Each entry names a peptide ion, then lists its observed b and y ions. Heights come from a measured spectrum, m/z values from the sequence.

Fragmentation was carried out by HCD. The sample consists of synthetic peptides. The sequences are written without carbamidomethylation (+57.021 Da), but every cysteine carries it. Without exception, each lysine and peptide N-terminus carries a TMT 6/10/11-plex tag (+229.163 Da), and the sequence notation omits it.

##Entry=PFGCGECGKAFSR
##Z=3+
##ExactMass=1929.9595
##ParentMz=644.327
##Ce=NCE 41
            ProductMz    relative abundance            Annotation
              175.119                   100                   y1+
              262.151                    20                   y2+
              327.223                     7                   b1+
              409.219                    19                   y3+
              419.261                     3                  y5++
              447.772                    11                  y6++
              474.291                    40                   b2+
              480.257                    24                   y4+
              527.787                    35                  y7++
              531.313                    40                   b3+
              592.308                     5                  y8++
              620.819                    13                  y9++
              691.344                    26                   b4+
              700.834                     9                 y10++
              726.362                    29                  b9++
              729.345                    22                 y11++
              748.365                    34                   b5+
              761.881                    16                 b10++
              802.879                    17                 y12++
              835.415                     6                 b11++
              878.931                    23                 b12++
              894.536                     8                   y6+
             1054.567                    10                   y7+
             1240.631                    12                   y9+
             1457.683                    12                  y11+
             1604.751                    11                  y12+
END

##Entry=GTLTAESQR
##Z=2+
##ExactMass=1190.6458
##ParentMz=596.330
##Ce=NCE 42
            ProductMz    relative abundance            Annotation
              175.119                   100                   y1+
              287.192                    22                   b1+
              303.178                    36                   y2+
              388.239                    38                   b2+
              390.210                    59                   y3+
              501.323                    41                   b3+
              590.289                    15                   y5+
              602.371                    73                   b4+
              673.408                    67                   b5+
              691.337                    17                   y6+
              802.451                    62                   b6+
              804.421                    18                   y7+
              889.483                    13                   b7+
              905.469                     7                   y8+
END

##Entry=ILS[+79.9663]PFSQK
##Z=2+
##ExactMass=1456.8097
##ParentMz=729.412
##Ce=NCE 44
            ProductMz    relative abundance            Annotation
              343.254                   100                   b1+
              376.276                    59                   y1+
              418.247                     2                  y5++
              456.338                    34                   b2+
              504.334                    19                   y2+
              591.366                    33                   y3+
              738.435                    10                   y4+
              835.488                    32                   y5+
END

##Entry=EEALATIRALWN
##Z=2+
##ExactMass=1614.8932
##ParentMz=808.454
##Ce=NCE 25
            ProductMz    relative abundance            Annotation
              319.140                    20                   y2+
              359.213                    40                   b1+
              488.255                    40                   b2+
              557.327                    30                  b8++
              559.292                    20                   b3+
              592.845                    20                  b9++
              649.388                    60                 b10++
              659.362                    20                   y5+
              672.377                    40                   b4+
              742.427                   100                 b11++
              743.414                    30                   b5+
              772.446                    20                   y6+
              844.461                    20                   b6+
              873.494                    20                   y7+
              944.531                    30                   y8+
             1057.615                    20                   y9+
             1128.652                    20                  y10+
             1257.695                    20                  y11+
END

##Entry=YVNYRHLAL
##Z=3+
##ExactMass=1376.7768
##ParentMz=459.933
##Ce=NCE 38
            ProductMz    relative abundance            Annotation
              132.102                    17                   y1+
              203.139                     8                   y2+
              393.234                    15                   b1+
              463.258                   100                  b5++
              492.302                     8                   b2+
              531.788                    62                  b6++
              588.330                    11                  b7++
              606.345                    11                   b3+
              609.383                     1                   y5+
              623.848                     3                  b8++
              769.408                     5                   b4+
              772.446                     1                   y6+
              925.509                     7                   b5+
END

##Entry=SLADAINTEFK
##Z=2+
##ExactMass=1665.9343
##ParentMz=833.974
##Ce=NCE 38
            ProductMz    relative abundance            Annotation
              317.202                    51                   b1+
              376.276                    44                   y1+
              430.286                    36                   b2+
              501.323                    23                   b3+
              523.344                    41                   y2+
              616.350                   100                   b4+
              652.387                    13                   y3+
              687.387                    46                   b5+
              753.434                    14                   y4+
              800.472                    21                   b6+
              867.477                    22                   y5+
              914.514                    11                   b7+
              980.561                     8                   y6+
             1015.562                     4                   b8+
             1051.599                    15                   y7+
             1144.605                     8                   b9+
             1166.625                     6                   y8+
             1237.663                     5                   y9+
             1291.673                     2                  b10+
             1350.747                     2                  y10+
END

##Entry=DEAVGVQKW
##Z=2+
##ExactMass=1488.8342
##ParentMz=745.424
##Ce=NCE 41
            ProductMz    relative abundance            Annotation
              205.097                     3                   y1+
              345.197                    56                   b1+
              474.240                    82                   b2+
              545.277                    92                   b3+
              562.355                    43                   y2+
              644.345                    56                   b4+
              690.414                    27                   y3+
              701.367                   100                   b5+
              789.482                    10                   y4+
              800.435                    37                   b6+
              846.503                    36                   y5+
              928.494                    34                   b7+
              945.572                    26                   y6+
             1016.609                     8                   y7+
END

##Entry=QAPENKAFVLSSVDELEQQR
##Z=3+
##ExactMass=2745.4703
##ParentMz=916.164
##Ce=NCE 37
            ProductMz    relative abundance            Annotation
              175.119                    39                   y1+
              303.178                     7                   y2+
              358.229                    93                   b1+
              429.266                    75                   b2+
              431.236                    36                   y3+
              560.279                    11                   y4+
              563.835                    36                  b6++
              599.353                    64                  b7++
              655.361                    14                   b4+
              672.887                   100                  b8++
              722.422                    82                  b9++
              778.964                    46                 b10++
              802.405                    75                   y6+
              822.480                    25                 b11++
              865.996                    14                 b12++
              915.530                    25                 b13++
              917.432                    18                   y7+
              973.043                    39                 b14++
              989.544                     7                 y15++
             1016.501                     7                   y8+
             1037.565                    21                 b15++
             1046.565                    11                 y16++
             1094.107                     4                 b16++
             1103.533                    21                   y9+
             1158.628                     7                 b17++
             1159.613                    39                 y18++
             1190.565                    36                  y10+
             1195.132                    14                 y19++
             1286.687                    14                 b19++
             1303.649                    29                  y11+
             1402.717                    14                  y12+
             1549.786                     7                  y13+
             1620.823                     4                  y14+
END

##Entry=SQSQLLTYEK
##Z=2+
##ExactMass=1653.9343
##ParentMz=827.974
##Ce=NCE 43
            ProductMz    relative abundance            Annotation
              317.202                    50                   b1+
              376.276                    61                   y1+
              445.261                    42                   b2+
              505.318                    31                   y2+
              532.293                    43                   b3+
              660.351                   100                   b4+
              668.382                    26                   y3+
              769.429                    32                   y4+
              773.435                    61                   b5+
              882.513                    19                   y5+
              886.520                    26                   b6+
              987.567                    12                   b7+
              995.597                     9                   y6+
             1123.656                     2                   y7+
             1150.631                     3                   b8+
             1210.688                     2                   y8+
END

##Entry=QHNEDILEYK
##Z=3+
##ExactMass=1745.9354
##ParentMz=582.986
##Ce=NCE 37
            ProductMz    relative abundance            Annotation
              248.147                     5                  b2++
              305.169                    20                  b3++
              358.229                     8                   b1+
              369.690                    20                  b4++
              376.276                    20                   y1+
              427.204                   100                  b5++
              483.746                     5                  b6++
              495.288                    14                   b2+
              539.339                    31                   y2+
              609.331                     3                   b3+
              668.382                    27                   y3+
              738.373                     2                   b4+
              781.466                    15                   y4+
              853.400                    22                   b5+
              894.550                     2                   y5+
              966.484                     4                   b6+
             1009.577                     2                   y6+
END

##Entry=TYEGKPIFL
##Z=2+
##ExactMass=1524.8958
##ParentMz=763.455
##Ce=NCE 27
            ProductMz    relative abundance            Annotation
              279.170                     8                   y2+
              331.218                    28                   b1+
              489.307                    16                   y4+
              494.281                    10                   b2+
              519.305                    62                  b5++
              567.832                     4                  b6++
              623.324                    34                   b3+
              624.374                    95                  b7++
              680.345                     4                   b4+
              697.908                   100                  b8++
              903.586                    20                   y6+
             1032.629                     7                   y7+
             1037.603                    12                   b5+
             1195.692                    10                   y8+
END

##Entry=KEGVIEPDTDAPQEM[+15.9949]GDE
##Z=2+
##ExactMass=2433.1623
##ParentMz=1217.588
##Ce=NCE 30
            ProductMz    relative abundance            Annotation
              467.144                    13                   y4+
              587.428                     7                   b1+
              596.187                    10                   y5+
              716.471                    18                   b2+
              771.924                    51                 b10++
              807.443                    44                 b11++
              821.298                   100                   y7+
              855.969                    10                 b12++
              872.561                    35                   b4+
              892.335                    24                   y8+
              919.999                    18                 b13++
              984.520                    28                 b14++
              985.645                    37                   b5+
             1058.038                    13                 b15++
             1114.687                    79                   b6+
             1144.062                    11                 b17++
             1320.490                    10                  y12+
             1326.767                    19                   b8+
             1542.842                    28                  b10+
             1613.879                    19                  b11+
END